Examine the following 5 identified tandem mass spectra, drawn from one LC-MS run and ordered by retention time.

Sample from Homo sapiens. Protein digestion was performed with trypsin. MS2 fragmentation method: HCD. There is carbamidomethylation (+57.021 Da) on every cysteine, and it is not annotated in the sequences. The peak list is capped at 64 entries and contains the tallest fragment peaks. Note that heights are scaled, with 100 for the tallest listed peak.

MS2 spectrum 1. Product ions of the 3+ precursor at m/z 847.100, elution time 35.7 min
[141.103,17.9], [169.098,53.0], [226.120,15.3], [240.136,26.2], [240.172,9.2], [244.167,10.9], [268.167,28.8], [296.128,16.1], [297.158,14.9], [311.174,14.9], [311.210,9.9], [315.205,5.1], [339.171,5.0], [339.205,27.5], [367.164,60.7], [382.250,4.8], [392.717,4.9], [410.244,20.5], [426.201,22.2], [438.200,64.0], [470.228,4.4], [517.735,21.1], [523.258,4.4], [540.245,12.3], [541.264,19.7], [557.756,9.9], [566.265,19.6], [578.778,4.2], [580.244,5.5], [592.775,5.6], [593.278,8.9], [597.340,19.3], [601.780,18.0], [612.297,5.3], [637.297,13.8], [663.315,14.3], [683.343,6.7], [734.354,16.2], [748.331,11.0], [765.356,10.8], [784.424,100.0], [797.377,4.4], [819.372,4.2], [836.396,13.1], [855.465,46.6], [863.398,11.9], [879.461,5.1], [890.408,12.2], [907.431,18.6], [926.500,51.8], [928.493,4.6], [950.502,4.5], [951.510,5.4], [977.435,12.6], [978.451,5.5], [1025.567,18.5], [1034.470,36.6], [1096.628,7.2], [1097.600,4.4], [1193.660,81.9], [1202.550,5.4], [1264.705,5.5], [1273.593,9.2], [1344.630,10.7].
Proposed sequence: [Acetyl]-PSAAAPQAENGPAAAPAVAAPAATEAPK
Estimated confidence: probable, 90%
Fragment annotation: 226.120 -> GPA internal; 240.136 -> AAP internal; 244.167 -> y2; 268.167 -> PAV internal; 297.158 -> APQ internal; 311.174 -> AAAP internal; 315.205 -> y3; 339.205 -> APAV internal; 392.717 -> y8^2; 410.244 -> PAVAA internal; 426.201 -> PQAE internal; 470.228 -> PAATE internal; 540.245 -> PQAEN internal; 541.264 -> PAATEA internal; 597.340 -> y13^2; 784.424 -> y8; 855.465 -> y9; 926.500 -> y10; 1025.567 -> y11; 1193.660 -> y13; 1264.705 -> y14

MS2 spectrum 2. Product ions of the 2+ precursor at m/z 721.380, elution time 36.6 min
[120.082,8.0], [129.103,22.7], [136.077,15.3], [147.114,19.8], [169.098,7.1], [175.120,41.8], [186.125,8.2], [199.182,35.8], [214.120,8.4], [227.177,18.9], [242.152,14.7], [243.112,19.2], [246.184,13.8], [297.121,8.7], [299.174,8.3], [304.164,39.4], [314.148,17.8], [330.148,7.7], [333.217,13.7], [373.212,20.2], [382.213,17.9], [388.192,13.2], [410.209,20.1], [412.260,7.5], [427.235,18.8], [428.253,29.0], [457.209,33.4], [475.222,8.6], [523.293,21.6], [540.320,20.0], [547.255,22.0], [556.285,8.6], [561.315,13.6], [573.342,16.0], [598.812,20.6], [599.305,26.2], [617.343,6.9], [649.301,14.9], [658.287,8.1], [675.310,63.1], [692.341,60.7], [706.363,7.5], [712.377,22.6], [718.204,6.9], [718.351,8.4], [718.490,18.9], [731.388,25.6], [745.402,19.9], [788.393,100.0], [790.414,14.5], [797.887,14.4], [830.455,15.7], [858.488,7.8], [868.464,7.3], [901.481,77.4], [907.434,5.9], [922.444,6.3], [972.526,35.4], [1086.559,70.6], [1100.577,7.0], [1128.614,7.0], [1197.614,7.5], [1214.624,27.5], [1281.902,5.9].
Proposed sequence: ILQNAIIQQDER at M+1
Estimated confidence: probable, 90%
Fragment annotation: 175.120 -> y1; 199.182 -> a2; 227.177 -> b2; 242.152 -> LQ internal; 243.112 -> QN internal; 299.174 -> NAI internal; 304.164 -> y2; 314.148 -> QNA internal; 412.260 -> NAII internal; 427.235 -> LQNA internal; 523.293 -> b5-NH3; 540.320 -> b5; 547.255 -> y4; 598.812 -> y10-H2O^2; 599.305 -> y10-NH3^2; 658.287 -> y5-NH3; 675.310 -> y5; 788.393 -> y6; 901.481 -> y7; 972.526 -> y8; 1086.559 -> y9; 1214.624 -> y10

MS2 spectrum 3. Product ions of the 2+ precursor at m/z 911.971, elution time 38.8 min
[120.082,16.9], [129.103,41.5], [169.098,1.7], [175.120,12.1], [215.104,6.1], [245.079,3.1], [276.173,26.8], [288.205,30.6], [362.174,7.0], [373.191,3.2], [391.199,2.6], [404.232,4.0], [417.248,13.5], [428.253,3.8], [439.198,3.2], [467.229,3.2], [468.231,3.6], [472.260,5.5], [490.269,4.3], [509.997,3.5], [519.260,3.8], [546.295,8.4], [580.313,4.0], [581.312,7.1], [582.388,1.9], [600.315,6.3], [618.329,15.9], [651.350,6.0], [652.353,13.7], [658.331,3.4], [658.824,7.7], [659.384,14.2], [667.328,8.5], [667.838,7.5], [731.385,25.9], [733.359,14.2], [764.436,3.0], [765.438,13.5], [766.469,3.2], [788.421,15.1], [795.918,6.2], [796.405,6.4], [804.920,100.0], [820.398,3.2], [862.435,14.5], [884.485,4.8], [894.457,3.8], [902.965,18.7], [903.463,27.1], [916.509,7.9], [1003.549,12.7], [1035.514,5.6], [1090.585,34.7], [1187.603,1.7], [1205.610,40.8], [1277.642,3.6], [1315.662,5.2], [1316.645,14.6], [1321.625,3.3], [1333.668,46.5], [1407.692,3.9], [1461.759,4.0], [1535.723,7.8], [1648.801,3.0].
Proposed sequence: VDFKQDSSKELEELR
Estimated confidence: confident, 99%
Fragment annotation: 120.082 -> F immonium; 175.120 -> y1; 215.104 -> b2; 276.173 -> FK internal; 288.205 -> y2; 362.174 -> b3; 391.199 -> DFK internal; 404.232 -> FKQ internal; 417.248 -> y3; 472.260 -> b4-H2O; 490.269 -> b4; 519.260 -> DFKQ internal; 546.295 -> y4; 600.315 -> b5-H2O; 618.329 -> b5; 658.331 -> y11-H2O^2; 658.824 -> y11-NH3^2; 659.384 -> y5; 731.385 -> y12^2; 733.359 -> b6; 788.421 -> y6; 795.918 -> y13-H2O^2; 796.405 -> y13-NH3^2; 804.920 -> y13^2; 820.398 -> b7; 862.435 -> y14^2; 902.965 -> parent-H2O^2; 903.463 -> parent-NH3^2; 916.509 -> y7; 1003.549 -> y8; 1035.514 -> b9; 1090.585 -> y9; 1187.603 -> y10-H2O; 1205.610 -> y10; 1277.642 -> b11; 1315.662 -> y11-H2O; 1316.645 -> y11-NH3; 1333.668 -> y11; 1461.759 -> y12; 1535.723 -> b13; 1648.801 -> b14

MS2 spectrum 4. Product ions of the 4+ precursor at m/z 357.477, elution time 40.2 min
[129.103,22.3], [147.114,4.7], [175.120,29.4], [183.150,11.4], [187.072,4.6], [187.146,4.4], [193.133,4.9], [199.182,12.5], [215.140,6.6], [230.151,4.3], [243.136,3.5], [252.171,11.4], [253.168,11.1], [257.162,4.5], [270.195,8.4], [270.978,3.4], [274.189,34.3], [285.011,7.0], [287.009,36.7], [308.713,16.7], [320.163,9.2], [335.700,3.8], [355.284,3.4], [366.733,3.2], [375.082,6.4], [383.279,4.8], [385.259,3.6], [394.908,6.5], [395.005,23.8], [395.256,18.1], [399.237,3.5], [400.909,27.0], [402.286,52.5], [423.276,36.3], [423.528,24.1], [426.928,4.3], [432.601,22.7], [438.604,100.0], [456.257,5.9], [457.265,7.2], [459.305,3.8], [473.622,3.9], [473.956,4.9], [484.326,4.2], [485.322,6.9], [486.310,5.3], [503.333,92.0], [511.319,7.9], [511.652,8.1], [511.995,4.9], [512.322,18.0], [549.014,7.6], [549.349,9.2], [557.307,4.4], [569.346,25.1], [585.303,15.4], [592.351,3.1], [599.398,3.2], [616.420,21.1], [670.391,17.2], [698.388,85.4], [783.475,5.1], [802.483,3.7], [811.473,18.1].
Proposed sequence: LLRLEGELTKVR
Estimated confidence: confident, 99%
Fragment annotation: 175.120 -> y1; 187.072 -> EG internal; 187.146 -> LT-CO internal; 193.133 -> y3-NH3^2; 199.182 -> a2; 215.140 -> LT internal; 230.151 -> TK internal; 243.136 -> LE internal; 252.171 -> y4^2; 257.162 -> y2-NH3; 270.195 -> LR internal; 274.189 -> y2; 308.713 -> y5^2; 355.284 -> a3; 383.279 -> b3; 385.259 -> y3-NH3; 399.237 -> RLE internal; 400.909 -> y10^3; 402.286 -> y3; 438.604 -> y11^3; 456.257 -> RLEG internal; 457.265 -> y8-H2O^2; 485.322 -> y4-H2O; 486.310 -> y4-NH3; 503.333 -> y4; 512.322 -> LRLE internal; 592.351 -> y10-NH3^2; 616.420 -> y5; 783.475 -> a7; 802.483 -> y7; 811.473 -> b7

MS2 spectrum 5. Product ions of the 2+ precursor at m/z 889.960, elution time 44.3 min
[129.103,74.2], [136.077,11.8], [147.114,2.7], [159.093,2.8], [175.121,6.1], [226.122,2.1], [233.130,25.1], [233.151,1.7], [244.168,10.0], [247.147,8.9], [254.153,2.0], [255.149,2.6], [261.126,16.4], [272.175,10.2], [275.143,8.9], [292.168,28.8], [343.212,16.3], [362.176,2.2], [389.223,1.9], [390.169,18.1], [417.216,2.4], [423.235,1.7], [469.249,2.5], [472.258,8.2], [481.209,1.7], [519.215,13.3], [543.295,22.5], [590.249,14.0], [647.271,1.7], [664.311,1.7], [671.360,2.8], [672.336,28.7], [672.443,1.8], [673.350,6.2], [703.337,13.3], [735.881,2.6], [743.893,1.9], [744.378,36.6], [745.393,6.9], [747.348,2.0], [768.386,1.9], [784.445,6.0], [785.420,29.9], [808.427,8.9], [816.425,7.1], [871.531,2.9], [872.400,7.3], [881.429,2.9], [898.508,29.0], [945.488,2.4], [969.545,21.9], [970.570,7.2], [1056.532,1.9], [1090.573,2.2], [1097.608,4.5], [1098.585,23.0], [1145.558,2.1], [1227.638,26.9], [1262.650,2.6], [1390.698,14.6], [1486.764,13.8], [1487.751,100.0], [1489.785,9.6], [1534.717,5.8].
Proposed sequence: YKPYEEALLQ[Deamidated]AEAPR
Estimated confidence: confident, 99%
Fragment annotation: 136.077 -> Y immonium; 175.121 -> y1; 233.130 -> PY-CO internal; 255.149 -> y2-NH3; 261.126 -> PY internal; 272.175 -> y2; 275.143 -> b2-NH3; 292.168 -> b2; 343.212 -> y3; 389.223 -> b3; 390.169 -> PYE internal; 472.258 -> y4; 519.215 -> PYEE internal; 543.295 -> y5; 590.249 -> PYEEA internal; 664.311 -> b5-NH3; 672.336 -> y6; 703.337 -> PYEEAL internal; 744.378 -> y13^2; 785.420 -> y7; 808.427 -> y14^2; 898.508 -> y8; 969.545 -> y9; 1098.585 -> y10; 1227.638 -> y11; 1390.698 -> y12; 1487.751 -> y13